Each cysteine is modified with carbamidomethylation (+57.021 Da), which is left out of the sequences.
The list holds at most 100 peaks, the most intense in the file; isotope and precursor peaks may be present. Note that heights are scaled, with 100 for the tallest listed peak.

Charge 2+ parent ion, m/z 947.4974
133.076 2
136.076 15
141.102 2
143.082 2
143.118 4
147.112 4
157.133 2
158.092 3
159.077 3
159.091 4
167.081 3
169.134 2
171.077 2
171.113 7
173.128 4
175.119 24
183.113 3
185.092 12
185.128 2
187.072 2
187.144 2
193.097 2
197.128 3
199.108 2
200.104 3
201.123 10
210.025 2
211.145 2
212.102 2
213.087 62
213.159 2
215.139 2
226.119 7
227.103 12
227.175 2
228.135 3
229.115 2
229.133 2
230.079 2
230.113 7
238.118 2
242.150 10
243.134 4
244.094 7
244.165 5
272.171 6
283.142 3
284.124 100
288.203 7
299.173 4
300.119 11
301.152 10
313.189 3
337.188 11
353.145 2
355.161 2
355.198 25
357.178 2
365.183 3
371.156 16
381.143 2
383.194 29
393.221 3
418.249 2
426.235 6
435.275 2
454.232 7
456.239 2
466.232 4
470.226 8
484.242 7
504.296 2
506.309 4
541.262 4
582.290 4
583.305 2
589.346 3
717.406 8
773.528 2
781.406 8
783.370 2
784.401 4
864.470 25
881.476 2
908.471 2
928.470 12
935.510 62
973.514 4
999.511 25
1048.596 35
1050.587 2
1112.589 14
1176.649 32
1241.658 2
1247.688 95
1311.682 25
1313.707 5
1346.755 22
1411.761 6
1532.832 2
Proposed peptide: LSPDAVAQLAFQM(+15.99)AFLR (99%)
Formula: C86H136N22O24S
Monoisotopic mass: 1892.9819 Da
Precursor mass error: -0.8 ppm
Intensity explained: 46%
Bond coverage: 12 of 16
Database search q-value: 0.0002
Organism: Mus musculus
Peak annotations: [(1247.688, "y11-CH4SO"), (935.510, "y8-CH4SO"), (1048.596, "y9-CH4SO"), (1176.649, "y10-CH4SO"), (1311.682, "y11"), (864.470, "y7-CH4SO"), (999.511, "y8"), (175.119, "y1"), (1346.755, "y12-CH4SO"), (1112.589, "y9"), (928.470, "y7"), (201.123, "b2"), (781.406, "y6"), (717.406, "y6-CH4SO"), (288.203, "y2"), (484.242, "b5"), (506.309, "y4"), (466.232, "b5-H2O"), (173.128, "a2"), (589.346, "y5-CH4SO"), (158.092, "y1-NH3"), (183.113, "b2-H2O"), (1241.658, "b12"), (1532.832, "y14-CH4SO"), (583.305, "b6"), (418.249, "y3-NH3"), (435.275, "y3")]

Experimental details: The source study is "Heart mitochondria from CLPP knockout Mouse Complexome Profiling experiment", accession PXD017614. Source species: Mus musculus. Recorded for this sample: material: heart mitochondria; extract: digitonin, BN-PAGE gel slices. The digest was prepared with trypsin. MS used: Q Exactive. The software merged each recognised isotope cluster into one peak at charge 1.